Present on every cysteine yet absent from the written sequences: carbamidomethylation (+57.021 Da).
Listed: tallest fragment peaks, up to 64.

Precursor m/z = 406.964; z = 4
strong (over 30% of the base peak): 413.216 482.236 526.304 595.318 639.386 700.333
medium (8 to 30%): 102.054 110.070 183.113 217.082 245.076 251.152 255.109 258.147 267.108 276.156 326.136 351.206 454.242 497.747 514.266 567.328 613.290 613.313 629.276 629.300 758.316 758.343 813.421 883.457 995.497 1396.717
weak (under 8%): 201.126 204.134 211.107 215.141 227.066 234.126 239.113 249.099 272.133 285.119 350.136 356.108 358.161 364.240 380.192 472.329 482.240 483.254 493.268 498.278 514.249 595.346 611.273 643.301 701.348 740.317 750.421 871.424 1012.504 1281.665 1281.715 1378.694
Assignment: EVDRLEDELLHEK
Probability: 0.99
Next best: none found
PTMs: none
Calculated mass: 1623.8104 Da
Share of listed intensity explained: 57%
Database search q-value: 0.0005
Matched peaks: 102.054 a1; 110.070 immonium H; 201.126 a2; 211.107 b2-H2O; 239.113 int HE-CO; 249.099 int HE-H2O; 251.152 int LH; 258.147 y2-H2O; 267.108 int HE; 276.156 y2; 326.136 b3-H2O; 358.161 int LED; 380.192 int LHE; 413.216 y3; 482.236 b4-H2O; 497.747 y8-H2O²⁺; 514.266 int DRLE; 526.304 y4; 595.318 b5-H2O; 639.386 y5; 750.421 y6-H2O; 883.457 y7; 1012.504 y8; 1378.694 y11-H2O; 1396.717 y11

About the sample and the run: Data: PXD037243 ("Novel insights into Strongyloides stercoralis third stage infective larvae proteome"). Organism(s): Strongyloides stercoralis. Sample details: material: infective third-stage larvae (iL3); time: 3 days agar plate culture; extract: RapiGest SF in TEAB lysate, tryptic digest. Enzyme: trypsin. The mass spectrometer was TripleTOF 5600.